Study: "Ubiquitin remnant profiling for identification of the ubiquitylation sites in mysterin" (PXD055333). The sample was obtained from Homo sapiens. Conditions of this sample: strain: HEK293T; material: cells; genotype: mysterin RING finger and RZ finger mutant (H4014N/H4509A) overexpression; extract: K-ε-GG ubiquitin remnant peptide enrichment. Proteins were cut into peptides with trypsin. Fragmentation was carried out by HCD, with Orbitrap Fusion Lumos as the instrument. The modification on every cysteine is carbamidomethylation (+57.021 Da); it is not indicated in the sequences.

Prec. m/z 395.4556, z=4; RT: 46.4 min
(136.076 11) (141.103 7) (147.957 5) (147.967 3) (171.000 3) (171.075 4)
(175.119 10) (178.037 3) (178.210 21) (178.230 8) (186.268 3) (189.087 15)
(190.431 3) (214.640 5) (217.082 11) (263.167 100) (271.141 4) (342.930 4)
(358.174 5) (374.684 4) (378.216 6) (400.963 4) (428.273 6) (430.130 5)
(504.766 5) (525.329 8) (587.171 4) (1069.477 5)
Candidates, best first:
1. SEIK(gg)GFYDPPRR (confidence 90%)
Modified residues: a diglycine remnant of ubiquitin on K4 | Precursor error: -1.1 ppm | Intensity explained: 61% | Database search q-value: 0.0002 | Taxon: Homo sapiens | Order not shown by the fragments: S1-E2, I3-D8, P10-R11
Annotation:
| m/z | ion |
|---|---|
| 263.167 | y4++ |
| 189.087 | a2 |
| 217.082 | b2 |
| 136.076 | imm(Y) |
| 175.119 | y1 |
| 525.329 | y4 |
| 428.273 | y3 |
| 214.640 | y3++ |